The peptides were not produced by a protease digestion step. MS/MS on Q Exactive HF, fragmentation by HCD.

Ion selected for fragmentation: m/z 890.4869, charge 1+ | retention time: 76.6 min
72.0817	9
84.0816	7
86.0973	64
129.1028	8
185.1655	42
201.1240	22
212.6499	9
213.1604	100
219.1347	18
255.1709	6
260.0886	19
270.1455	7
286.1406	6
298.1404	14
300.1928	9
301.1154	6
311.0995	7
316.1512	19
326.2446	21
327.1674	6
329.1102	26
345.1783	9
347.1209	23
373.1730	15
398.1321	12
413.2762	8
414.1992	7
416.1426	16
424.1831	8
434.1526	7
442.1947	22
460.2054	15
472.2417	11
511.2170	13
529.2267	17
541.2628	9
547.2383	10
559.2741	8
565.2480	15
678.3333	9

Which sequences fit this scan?
LVISDGSSL, probability 0.98

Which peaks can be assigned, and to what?
- imm(V), 72.0817
- imm(L/I), 86.0973
- a2, 185.1655
- y2-18, 201.1240
- b2, 213.1604
- y2, 219.1347
- int(SDG), 260.0886
- int(ISD-18), 298.1404
- int(VIS), 300.1928
- int(ISD), 316.1512
- b3, 326.2446
- y4-18, 345.1783
- int(SDGS), 347.1209
- int(ISDG), 373.1730
- b4, 413.2762
- y5-18, 460.2054
- y6-18, 547.2383
- y6, 565.2480
- y7, 678.3333